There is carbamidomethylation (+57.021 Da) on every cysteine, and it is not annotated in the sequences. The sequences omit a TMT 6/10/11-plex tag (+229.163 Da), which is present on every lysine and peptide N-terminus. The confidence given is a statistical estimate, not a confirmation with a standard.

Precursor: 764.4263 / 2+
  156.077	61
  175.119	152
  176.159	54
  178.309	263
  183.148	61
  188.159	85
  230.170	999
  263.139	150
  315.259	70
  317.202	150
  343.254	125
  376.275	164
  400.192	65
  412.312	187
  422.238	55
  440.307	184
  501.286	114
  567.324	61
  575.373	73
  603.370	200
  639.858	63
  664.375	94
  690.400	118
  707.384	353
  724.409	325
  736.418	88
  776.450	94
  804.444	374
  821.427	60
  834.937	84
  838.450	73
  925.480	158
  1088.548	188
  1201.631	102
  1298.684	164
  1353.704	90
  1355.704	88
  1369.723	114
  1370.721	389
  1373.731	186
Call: PLYSNPPLNGAR [99%]
Elemental formula: C66[13C]4H111N18[15N]O19; Calculated monoisotopic mass: 1526.8408 Da; Explained intensity: 58%; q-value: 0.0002; From protein: Aspartate aminotransferase, mitochondrial (Got2, P05202); Neutral mass: 1526.838 Da
Fragment assignments: 175.12 [y1]; 230.17 [cleaved tag]; 400.19 [y4-NH3]; 412.31 [a2]; 422.24 [internal-NPPL]; 440.31 [b2]; 575.37 [a3]; 603.37 [b3]; 690.40 [b4]; 707.38 [y7-NH3]; 724.41 [y7]; 776.45 [a5]; 804.44 [b5]; 821.43 [y8-NH3]; 838.45 [y8]; 925.48 [y9]; 1088.55 [y10]; 1201.63 [y11]

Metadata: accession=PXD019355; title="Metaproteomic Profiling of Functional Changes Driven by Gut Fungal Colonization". Sample species: Mus musculus. Recorded for this sample: material: jejunal tissue. The protein sample was treated with trypsin for digestion. Run on Orbitrap Fusion Lumos, fragmented with HCD.